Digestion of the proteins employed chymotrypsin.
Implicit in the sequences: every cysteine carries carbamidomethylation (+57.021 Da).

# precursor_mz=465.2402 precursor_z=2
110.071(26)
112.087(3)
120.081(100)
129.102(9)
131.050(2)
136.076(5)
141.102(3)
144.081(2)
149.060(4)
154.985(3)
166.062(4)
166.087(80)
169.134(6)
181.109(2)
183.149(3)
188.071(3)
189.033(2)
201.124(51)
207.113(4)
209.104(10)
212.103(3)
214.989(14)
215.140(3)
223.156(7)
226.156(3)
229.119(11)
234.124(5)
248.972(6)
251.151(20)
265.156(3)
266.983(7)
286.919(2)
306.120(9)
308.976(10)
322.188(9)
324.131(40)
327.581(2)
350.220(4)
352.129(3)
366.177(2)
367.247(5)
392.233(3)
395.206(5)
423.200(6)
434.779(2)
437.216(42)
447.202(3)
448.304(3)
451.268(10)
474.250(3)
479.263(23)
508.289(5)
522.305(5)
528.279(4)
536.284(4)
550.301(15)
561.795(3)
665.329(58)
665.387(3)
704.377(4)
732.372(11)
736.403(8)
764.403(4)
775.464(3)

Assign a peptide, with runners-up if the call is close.
DILHADVF (95%)

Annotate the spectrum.
120.081 immonium F; 166.087 y1; 665.329 b6; 201.124 a2; 437.216 internal LHAD; 324.131 internal HAD; 110.071 immonium H; 479.263 b4; 251.151 internal LH; 550.301 b5; 229.119 b2; 209.104 internal HA; 451.268 a4; 322.188 internal LHA; 736.403 a7; 223.156 internal LH-CO; 423.200 internal HADV; 522.305 a5; 764.403 b7; 265.156 y2; 181.109 internal HA-CO

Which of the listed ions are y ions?
y1 and y2.